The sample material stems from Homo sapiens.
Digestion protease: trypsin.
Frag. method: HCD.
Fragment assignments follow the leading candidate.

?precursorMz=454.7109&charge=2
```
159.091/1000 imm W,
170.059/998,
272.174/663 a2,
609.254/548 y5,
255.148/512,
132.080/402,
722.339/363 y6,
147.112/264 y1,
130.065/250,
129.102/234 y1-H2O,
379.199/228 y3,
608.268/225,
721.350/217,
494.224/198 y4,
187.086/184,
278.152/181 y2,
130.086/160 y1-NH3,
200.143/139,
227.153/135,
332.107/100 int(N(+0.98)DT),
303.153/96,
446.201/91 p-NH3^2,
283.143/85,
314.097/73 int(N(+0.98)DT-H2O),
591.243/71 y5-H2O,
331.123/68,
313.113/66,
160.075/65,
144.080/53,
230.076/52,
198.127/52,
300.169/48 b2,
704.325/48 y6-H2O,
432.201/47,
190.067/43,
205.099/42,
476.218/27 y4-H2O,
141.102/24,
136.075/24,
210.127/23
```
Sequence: WIN(+0.98)DTMK
Conf.: near certain
Alternatives: none in contention
Error: -4.1 ppm; Matched intensity: 53%; Bond coverage: 6 of 6; Protein: Kallikrein-7 (KLK7, P49862); Residues: 244-250; Precursor neutral mass: 907.407 Da; Order not fixed by the main ion series: none